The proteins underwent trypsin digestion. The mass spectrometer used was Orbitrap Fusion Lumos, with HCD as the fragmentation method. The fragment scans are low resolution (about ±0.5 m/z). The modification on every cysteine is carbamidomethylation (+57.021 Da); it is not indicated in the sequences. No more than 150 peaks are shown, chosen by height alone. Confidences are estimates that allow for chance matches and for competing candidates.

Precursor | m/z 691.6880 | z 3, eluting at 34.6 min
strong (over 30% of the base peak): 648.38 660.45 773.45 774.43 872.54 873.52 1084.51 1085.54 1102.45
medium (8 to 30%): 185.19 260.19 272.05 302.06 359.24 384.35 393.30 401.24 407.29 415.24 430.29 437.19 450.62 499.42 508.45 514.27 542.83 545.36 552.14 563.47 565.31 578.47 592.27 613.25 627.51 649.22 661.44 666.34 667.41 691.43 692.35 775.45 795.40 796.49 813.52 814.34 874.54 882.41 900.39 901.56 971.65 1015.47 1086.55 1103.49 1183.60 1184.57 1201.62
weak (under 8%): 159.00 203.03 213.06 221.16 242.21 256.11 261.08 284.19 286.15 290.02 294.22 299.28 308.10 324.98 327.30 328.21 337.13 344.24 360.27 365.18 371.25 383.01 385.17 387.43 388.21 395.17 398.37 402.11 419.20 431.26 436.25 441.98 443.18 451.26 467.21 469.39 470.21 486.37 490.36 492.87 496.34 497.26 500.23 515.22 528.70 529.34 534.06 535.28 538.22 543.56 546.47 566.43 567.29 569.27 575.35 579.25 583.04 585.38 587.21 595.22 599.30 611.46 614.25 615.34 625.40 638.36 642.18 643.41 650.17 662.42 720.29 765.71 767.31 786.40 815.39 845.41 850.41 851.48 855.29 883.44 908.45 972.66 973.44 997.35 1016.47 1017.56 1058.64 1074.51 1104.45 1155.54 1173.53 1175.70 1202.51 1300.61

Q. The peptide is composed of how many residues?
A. The peptide has 20 residues.

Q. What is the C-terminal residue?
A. K, lysine.

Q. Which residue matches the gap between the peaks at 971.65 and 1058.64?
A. Here the gap is 86.99, a match for serine (S) with its residue mass of 87.03.

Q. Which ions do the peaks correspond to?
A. {"242.21": "y2-H2O", "260.19": "y2", "359.24": "y3", "365.18": "b4", "407.29": "b8++", "430.29": "y4", "436.25": "b5", "499.42": "b10-H2O++", "508.45": "b10++", "542.83": "b11-H2O++", "545.36": "y5", "546.47": "y5 isotope", "552.14": "b11++", "565.31": "b6", "566.43": "b6 isotope", "578.47": "y11-H2O++", "592.27": "b12-H2O++", "648.38": "b7-H2O", "649.22": "b7-H2O isotope", "660.45": "y6", "661.44": "y6 isotope", "666.34": "b7", "667.41": "b7 isotope", "773.45": "y7", "774.43": "y7 isotope", "795.40": "b8-H2O", "796.49": "b8-H2O isotope", "813.52": "b8 or b16-H2O++", "872.54": "y8", "873.52": "y8 isotope", "882.41": "b9-H2O", "900.39": "b9", "971.65": "y9", "972.66": "y9 isotope", "1015.47": "b10", "1016.47": "b10 isotope", "1058.64": "y10", "1084.51": "b11-H2O", "1085.54": "b11-H2O isotope", "1102.45": "b11", "1103.49": "b11 isotope", "1183.60": "b12-H2O", "1184.57": "b12-H2O isotope", "1201.62": "b12", "1202.51": "b12 isotope", "1300.61": "b13"}

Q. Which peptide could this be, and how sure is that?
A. AVHGAETFSDSVVIDDAVIK (99%)

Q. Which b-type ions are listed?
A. b4, b5, b6, b7, b8, b9, b10, b11, b12 and b13.